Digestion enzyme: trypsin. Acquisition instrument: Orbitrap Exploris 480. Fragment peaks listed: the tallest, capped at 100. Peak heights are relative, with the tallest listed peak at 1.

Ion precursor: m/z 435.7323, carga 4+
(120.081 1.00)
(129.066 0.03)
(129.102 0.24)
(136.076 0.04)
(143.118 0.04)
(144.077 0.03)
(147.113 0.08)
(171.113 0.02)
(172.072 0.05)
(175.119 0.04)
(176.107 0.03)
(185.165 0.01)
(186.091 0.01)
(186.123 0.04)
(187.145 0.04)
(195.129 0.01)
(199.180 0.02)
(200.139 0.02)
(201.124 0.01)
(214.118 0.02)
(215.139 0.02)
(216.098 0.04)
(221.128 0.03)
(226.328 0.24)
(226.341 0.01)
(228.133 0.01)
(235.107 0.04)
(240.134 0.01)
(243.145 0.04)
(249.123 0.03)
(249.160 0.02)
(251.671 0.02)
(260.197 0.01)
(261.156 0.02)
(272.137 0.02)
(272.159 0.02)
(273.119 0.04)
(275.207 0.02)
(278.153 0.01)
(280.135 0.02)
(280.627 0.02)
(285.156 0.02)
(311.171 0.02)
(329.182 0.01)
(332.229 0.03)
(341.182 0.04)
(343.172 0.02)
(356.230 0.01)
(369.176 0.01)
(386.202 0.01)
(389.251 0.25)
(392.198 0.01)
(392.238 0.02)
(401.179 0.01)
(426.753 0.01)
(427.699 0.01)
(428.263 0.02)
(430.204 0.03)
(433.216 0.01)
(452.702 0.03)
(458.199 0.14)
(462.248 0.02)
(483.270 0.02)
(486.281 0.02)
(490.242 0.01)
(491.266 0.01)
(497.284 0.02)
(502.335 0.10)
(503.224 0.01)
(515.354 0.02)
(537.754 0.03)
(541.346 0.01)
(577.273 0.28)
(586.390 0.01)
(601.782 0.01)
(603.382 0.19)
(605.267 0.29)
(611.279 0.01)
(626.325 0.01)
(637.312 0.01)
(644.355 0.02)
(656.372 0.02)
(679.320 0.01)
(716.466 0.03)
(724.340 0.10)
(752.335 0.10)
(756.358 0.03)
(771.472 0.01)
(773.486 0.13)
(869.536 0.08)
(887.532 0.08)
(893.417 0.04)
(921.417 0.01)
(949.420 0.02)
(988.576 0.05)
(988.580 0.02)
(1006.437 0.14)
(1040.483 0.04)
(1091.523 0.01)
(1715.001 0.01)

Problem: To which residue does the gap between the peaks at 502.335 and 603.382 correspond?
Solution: The interval measures 101.047 and matches threonine (T), residue mass 101.048.

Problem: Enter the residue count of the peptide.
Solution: Peptide length = 16 residues.

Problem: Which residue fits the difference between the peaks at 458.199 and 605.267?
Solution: Observed difference: 147.068. Matching residue: phenylalanine (F). Residue mass: 147.068.

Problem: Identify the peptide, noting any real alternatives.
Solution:
1) DREGFFTNGLTLGGKK | high, 99%

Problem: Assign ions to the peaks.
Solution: F immonium = 120.081, y(1)-H2O+ = 129.102, int. GL-CO = 143.118, int. NG-CO = 144.077, y(1)+ = 147.113, int. GL = 171.113, int. NG = 172.072, int. GK = 186.123, int. LT-CO = 187.145, y(4)++ = 195.129, int. LT = 215.139, int. TN = 216.098, int. FT-CO = 221.128, int. LGG = 228.133, int. GGK = 243.145, int. FT = 249.123, y(5)++ = 251.671, b(2)+ = 272.137, int. GLT = 272.159, int. TNG = 273.119, y(2)+ = 275.207, int. NGL = 285.156, int. TLGG = 329.182, y(3)+ = 332.229, int. REG = 343.172, int. LGGK = 356.230, int. TNGL = 386.202, y(4)+ = 389.251, b(3)+ = 401.179, a(4)+ = 430.204, b(4)+ = 458.199, y(10)-NH3++ = 486.281, int. REGF = 490.242, y(5)+ = 502.335, a(5)+ = 577.273, y(6)+ = 603.382, b(5)+ = 605.267, b(11)-NH3++ = 611.279, y(7)+ = 716.466, a(6)+ = 724.340, b(6)+ = 752.335, y(8)+ = 773.486, y(9)+ = 887.532, b(8)-H2O+ = 949.420, y(10)+ = 988.580, b(9)-H2O+ = 1006.437